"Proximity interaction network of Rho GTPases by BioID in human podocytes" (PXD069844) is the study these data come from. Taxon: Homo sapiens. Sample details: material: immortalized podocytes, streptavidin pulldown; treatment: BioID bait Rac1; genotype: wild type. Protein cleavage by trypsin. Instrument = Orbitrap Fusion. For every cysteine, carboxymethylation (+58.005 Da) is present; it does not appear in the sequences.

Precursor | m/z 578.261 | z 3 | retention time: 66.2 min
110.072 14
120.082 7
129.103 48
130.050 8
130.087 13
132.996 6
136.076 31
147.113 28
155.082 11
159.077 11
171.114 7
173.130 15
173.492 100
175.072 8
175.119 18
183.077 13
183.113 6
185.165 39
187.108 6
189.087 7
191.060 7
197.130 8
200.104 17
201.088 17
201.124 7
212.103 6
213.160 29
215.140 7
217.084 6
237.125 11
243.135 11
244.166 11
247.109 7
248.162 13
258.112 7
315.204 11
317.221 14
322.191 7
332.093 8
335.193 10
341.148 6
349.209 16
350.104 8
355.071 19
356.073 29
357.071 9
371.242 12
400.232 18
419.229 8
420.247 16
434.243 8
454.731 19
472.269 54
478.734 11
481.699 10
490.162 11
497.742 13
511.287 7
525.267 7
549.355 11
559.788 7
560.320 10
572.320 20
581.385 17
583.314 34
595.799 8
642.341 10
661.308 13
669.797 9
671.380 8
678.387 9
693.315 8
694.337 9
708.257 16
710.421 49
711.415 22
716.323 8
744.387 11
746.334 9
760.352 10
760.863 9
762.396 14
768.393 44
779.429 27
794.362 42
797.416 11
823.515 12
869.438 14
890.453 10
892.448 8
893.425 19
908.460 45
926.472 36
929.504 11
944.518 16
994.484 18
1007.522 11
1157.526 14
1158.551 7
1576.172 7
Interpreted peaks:
147.113 → y1 +K
248.162 → y2 +T
349.209 → y3 +T
420.247 → y4 +A
583.314 → y5 +Y
768.393 → y7 +GQ
869.438 → y8 +T
926.472 → y9 +G
350.104 → b3 +DSM[Oxidation]
708.257 → b7
129.103 → y1-18
130.087 → y1-17
694.337 → y6-17
908.460 → y9-18
454.731 → y9-18^2+
1007.522 → y10-18
332.093 → b3-18
490.162 → b5-18
175.072 → a2
136.076 → imm Y
Putative peptide: DSM[Oxidation]SAAEVGTGQYATTK - confident
Elemental formula: C70H113N19O30S | Theoretical neutral mass: 1731.7621 Da | Intensity explained: 27% | Order taken from the database: D1-M3, S4-E7, G11-Q12